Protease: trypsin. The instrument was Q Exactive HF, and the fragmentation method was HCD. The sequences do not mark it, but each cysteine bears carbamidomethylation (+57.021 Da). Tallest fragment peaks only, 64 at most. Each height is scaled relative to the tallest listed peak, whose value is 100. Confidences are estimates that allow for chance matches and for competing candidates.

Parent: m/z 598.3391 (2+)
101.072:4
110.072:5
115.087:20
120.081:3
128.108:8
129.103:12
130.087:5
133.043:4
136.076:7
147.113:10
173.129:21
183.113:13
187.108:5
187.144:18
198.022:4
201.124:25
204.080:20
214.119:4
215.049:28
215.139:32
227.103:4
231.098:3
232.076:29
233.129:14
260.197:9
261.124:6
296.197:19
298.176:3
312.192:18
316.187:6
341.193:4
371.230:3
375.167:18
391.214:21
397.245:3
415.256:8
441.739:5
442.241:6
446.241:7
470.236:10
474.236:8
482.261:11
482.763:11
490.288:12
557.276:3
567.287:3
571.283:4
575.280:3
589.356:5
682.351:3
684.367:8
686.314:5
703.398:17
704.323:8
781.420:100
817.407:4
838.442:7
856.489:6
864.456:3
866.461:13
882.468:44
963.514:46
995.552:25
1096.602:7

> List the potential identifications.
VTITPSREPPV, probability 99%

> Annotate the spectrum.
a2 173.13
b2-H2O 183.11
b2 201.12
y2 215.14
internal-EP 227.10
b3-H2O 296.20
internal-TIT-H2O 298.18
y3 312.19
internal-TIT 316.19
internal-PSR 341.19
y7(2+) 391.21
b4-H2O 397.25
b4 415.26
y8(2+) 441.74
internal-TPSR 442.24
internal-PSRE 470.24
b9-H2O(2+) 482.26
b9-NH3(2+) 482.76
internal-PSREP 567.29
y6 684.37
y7 781.42
y8-H2O 864.46
y8 882.47
y9 995.55
y10 1096.60

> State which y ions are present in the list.
y2, y3, y6, y7, y8, y9 and y10.

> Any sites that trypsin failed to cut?
1 skipped, after R7.